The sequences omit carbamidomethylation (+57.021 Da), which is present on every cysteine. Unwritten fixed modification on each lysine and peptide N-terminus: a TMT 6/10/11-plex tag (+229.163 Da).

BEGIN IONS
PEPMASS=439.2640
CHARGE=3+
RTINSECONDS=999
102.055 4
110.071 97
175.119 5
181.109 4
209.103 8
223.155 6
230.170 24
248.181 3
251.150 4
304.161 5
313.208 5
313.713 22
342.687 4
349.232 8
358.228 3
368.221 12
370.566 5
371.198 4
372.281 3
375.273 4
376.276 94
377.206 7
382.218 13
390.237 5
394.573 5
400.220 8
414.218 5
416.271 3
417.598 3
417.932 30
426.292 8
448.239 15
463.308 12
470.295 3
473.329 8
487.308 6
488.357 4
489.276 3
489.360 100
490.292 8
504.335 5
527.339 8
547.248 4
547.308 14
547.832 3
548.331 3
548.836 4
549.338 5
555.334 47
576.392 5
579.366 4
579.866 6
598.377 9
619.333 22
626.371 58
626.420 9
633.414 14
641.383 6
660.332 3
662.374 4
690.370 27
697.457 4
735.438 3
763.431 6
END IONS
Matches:
#1 M(ox)LEAHIK [very strong, 99%]
PTMs: oxidation on M1
Monoisotopic mass: 1314.7735 Da
Mass error: -2.6 ppm
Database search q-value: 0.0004
Explained peaks: 376.276: y1+, 489.360: y2+, 626.420: y3+, 313.713: y3++, 697.457: y4+, 349.232: y4++, 470.295: y6++, 377.206: b1+, 490.292: b2+, 619.333: b3+, 690.370: b4+, 414.218: b5++, 426.292: b2-CH4SO+, 555.334: b3-CH4SO+, 626.371: b4-CH4SO+, 763.431: b5-CH4SO+, 662.374: a4+, 417.932: prec-CH4SO+++, 181.109: internal AH-CO, 209.103: internal AH, 223.155: internal HI-CO, 251.150: internal HI, 102.055: E immonium, 110.071: H immonium, 230.170: cleaved tag

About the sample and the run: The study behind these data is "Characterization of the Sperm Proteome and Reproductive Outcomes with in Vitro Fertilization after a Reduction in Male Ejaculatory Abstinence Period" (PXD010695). Taxon: Homo sapiens. Recorded for this sample: material: sperm from semen; clinical group: normal. Peptides were produced with trypsin as the protease. Instrument and fragmentation method: Orbitrap Fusion, HCD.